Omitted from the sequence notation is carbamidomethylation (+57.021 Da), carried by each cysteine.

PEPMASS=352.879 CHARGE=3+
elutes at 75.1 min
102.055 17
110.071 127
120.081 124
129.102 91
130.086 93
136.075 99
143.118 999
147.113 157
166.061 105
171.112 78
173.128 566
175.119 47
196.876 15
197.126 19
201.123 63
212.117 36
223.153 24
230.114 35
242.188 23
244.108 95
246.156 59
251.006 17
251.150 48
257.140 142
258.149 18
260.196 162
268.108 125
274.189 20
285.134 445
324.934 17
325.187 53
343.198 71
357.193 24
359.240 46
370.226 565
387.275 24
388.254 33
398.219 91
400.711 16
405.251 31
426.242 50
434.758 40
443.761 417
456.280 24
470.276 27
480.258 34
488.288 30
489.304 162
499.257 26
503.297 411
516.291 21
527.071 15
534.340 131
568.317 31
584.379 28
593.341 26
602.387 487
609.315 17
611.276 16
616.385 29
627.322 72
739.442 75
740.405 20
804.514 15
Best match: GIFHLTQIK
Estimated confidence: very high
Next best: none
Modifications: none | Chemical formula: C50H81N13O12 | Cleavages seen: 7 of 8 | Protein match: Chordin-like protein 2 (CHRDL2, Q6WN34) | Protein positions: 374-382 | Taxon: Homo sapiens | Order not shown by the fragments: G1-I2
Fragment assignments: 110.071 Imm-H, 120.081 Imm-F, 129.102 y1-H2O, 130.086 y1-NH3, 143.118 a2, 147.113 y1, 171.112 b2, 223.153 int. HL-CO, 230.114 int. TQ, 242.188 y2-H2O, 251.150 int. HL, 257.140 int. FH-CO, 260.196 y2, 285.134 int. FH, 325.187 int. LTQ-H2O, 343.198 int. LTQ, 370.226 y6^2, 388.254 y3, 398.219 int. IFH, 434.758 y7-H2O^2, 443.761 y7^2, 456.280 int. LTQI, 480.258 int. HLTQ, 489.304 y4, 568.317 b5, 584.379 y5-H2O, 602.387 y5, 739.442 y6

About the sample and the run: The biological source of the sample is Homo sapiens. The digest was prepared with trypsin. The fragmentation method was HCD.